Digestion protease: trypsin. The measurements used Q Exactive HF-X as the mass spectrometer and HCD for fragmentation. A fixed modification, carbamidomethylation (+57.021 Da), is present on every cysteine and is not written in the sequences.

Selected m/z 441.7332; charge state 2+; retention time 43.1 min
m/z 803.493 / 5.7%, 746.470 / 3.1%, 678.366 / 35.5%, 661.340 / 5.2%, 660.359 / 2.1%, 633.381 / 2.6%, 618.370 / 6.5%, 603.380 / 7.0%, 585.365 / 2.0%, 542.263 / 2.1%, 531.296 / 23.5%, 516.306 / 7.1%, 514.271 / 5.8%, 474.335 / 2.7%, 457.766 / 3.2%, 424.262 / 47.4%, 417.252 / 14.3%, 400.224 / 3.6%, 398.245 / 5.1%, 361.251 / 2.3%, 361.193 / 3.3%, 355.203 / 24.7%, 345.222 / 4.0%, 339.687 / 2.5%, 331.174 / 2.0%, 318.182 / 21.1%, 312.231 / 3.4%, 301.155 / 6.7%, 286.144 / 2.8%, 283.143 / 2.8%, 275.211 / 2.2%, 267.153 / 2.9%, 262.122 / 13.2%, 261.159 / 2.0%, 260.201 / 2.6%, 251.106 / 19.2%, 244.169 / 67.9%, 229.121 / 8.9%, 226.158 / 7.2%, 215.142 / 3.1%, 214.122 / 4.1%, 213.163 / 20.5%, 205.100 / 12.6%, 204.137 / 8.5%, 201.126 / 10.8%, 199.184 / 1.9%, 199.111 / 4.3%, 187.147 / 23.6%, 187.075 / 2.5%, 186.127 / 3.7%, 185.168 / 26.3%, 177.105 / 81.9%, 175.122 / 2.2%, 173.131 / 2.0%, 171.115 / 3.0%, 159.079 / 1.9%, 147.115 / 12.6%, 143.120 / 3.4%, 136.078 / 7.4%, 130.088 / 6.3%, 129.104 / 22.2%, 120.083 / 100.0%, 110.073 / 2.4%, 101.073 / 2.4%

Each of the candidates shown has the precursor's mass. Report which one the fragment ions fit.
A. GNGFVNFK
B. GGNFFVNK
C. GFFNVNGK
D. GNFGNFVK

C. Matching the b and y ions to the spectrum gives 1 for A, 2 for B, 8 for C and 1 for D.

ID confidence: 0.99
Matched peaks:
120.083,imm F
129.104,y1-H2O+
130.088,y1-NH3+
147.115,y1+
177.105,a2+
186.127,y2-H2O+
204.137,y2+
205.100,b2+
214.122,int NV
262.122,int FN
301.155,y3-NH3+
318.182,y3+
331.174,y6-NH3++
339.687,y6++
361.193,int FNV
400.224,y4-NH3+
417.252,y4+
514.271,y5-NH3+
531.296,y5+
661.340,y6-NH3+
678.366,y6+